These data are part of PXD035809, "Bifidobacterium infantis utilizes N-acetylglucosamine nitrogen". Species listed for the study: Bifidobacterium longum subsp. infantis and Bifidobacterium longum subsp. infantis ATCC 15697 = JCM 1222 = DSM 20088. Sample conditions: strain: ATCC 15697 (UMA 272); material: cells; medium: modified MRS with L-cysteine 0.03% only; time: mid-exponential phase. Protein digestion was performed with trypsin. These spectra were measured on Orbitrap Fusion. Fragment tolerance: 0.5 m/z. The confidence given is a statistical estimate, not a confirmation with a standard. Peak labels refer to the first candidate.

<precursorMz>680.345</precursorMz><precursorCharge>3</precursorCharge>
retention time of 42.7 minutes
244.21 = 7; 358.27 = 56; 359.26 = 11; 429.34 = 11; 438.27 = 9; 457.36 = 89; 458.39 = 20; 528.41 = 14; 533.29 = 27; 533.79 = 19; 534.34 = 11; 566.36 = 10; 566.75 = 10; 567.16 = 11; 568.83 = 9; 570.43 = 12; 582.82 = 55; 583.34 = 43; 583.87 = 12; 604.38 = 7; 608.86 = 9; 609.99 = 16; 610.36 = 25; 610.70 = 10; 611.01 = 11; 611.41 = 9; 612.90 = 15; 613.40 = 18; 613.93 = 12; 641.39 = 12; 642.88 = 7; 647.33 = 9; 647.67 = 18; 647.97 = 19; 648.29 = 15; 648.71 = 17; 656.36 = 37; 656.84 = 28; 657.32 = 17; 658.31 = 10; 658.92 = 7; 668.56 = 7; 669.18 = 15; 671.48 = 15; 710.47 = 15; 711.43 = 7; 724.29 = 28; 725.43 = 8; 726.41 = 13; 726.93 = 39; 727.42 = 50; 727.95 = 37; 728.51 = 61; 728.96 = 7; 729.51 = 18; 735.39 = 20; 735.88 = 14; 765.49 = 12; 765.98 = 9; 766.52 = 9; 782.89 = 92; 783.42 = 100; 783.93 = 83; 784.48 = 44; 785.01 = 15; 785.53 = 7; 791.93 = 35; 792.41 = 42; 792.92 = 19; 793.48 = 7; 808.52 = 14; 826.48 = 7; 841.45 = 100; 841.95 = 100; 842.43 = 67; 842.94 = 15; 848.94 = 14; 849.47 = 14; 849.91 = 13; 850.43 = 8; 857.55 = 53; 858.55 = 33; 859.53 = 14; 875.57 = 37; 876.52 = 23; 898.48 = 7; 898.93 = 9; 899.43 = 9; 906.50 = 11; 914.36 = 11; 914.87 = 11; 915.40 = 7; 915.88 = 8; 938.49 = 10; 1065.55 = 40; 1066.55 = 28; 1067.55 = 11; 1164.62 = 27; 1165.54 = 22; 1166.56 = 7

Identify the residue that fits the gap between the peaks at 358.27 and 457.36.
Subtraction gives 99.09, which matches the residue mass of valine (V) (99.07).

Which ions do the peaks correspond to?
244.21: y(2) | 358.27: y(3) | 457.36: y(4) | 570.43: y(5) | 671.48: y(6) | 728.51: y(7) | 875.57: y(8) | 438.27: y(8) 2+ | 808.52: b(6) | 1065.55: b(8) | 533.29: b(8) 2+ | 1164.62: b(9) | 582.82: b(9) 2+ | 656.36: b(10) 2+ | 735.39: b(12) 2+ | 791.93: b(13) 2+ | 841.45: b(14) 2+ | 898.48: b(15) 2+ | 710.47: y(7)-H2O | 604.38: b(5)-H2O | 782.89: b(13)-H2O 2+ | 359.26: y(3) iso1 | 458.39: y(4) iso1 | 876.52: y(8) iso1 | 1066.55: b(8) iso1 | 1165.54: b(9) iso1

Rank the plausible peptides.
TPYYPWQEVFGTLVNPK
Confidence: 0.99